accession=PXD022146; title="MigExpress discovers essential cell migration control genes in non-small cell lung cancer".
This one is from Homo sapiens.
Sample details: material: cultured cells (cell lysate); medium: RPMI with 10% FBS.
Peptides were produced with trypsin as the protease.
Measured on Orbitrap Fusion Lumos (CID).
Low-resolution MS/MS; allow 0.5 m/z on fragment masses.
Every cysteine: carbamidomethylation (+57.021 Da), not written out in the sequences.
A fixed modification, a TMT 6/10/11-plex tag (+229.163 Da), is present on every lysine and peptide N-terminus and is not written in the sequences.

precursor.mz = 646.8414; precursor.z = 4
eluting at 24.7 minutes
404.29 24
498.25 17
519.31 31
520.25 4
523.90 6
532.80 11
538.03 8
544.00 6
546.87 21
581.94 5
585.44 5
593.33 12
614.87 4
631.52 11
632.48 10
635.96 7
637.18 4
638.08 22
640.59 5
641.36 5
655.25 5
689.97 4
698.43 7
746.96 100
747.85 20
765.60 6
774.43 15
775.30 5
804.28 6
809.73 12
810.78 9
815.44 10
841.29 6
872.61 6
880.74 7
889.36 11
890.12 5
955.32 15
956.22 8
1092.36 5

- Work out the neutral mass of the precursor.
  It comes to 2583.336 Da, via (m/z − 1.00728) × 4.

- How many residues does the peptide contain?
  It contains 18 residues.

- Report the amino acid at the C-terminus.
  R = arginine.

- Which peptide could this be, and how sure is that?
  1) LNPTWNHPDQDTEAGFKR: 0.99

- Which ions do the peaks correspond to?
  404.29: y5++, 519.31: y7++, 698.43: y10++, 746.96: y11++, 498.25: y11+++, 815.44: y12++, 872.61: y13++, 655.25: b4+, 841.29: b5+, 955.32: b6+, 546.87: b7++, 774.43: b11++, 889.36: b13++, 956.22: b6+ iso1

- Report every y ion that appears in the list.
  y5, y7, y10, y11, y12 and y13.

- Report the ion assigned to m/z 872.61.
  Peak m/z 872.61 -> y13++: the last 13 residues (NHPDQDTEAGFKR), charge 2+.

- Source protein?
  MYG1 exonuclease (MYG1, Q9HB07), residues 202 to 219.